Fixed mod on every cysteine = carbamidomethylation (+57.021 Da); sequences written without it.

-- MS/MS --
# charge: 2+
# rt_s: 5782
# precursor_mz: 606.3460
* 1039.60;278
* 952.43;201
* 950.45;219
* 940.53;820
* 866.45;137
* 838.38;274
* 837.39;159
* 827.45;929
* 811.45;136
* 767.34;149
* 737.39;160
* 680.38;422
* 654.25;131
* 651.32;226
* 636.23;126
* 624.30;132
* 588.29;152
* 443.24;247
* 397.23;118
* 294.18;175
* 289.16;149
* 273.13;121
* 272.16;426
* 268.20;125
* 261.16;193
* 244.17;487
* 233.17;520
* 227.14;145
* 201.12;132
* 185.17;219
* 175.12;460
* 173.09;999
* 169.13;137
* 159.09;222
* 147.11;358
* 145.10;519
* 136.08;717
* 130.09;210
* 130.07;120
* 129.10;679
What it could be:
#1 TAVLFTQLYR (firm)
Mods: none
Intensity explained: 56%
Bonds covered: 5 of 9
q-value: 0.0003
Protein match: Division abnormally delayed protein (A0A8R2AKS2)
Neutral mass: 1210.677 Da
Order not shown by the fragments: T1-A2, T6-Y9
What each peak is:
immonium Y: 136.08
a2: 145.10
b2: 173.09
y1: 175.12
LF-CO internal: 233.17
a3: 244.17
LF internal: 261.16
b3: 272.16
y5: 680.38
y6: 827.45
y7: 940.53
y8: 1039.60

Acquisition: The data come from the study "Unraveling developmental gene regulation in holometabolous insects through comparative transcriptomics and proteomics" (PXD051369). Taxonomy: Bombyx mori. Conditions of this sample: material: whole animal; time: egg, freshly laid (white); stage: egg. The protein sample was treated with trypsin for digestion. Instrument used: Orbitrap Exploris 480. Fragmentation used: HCD.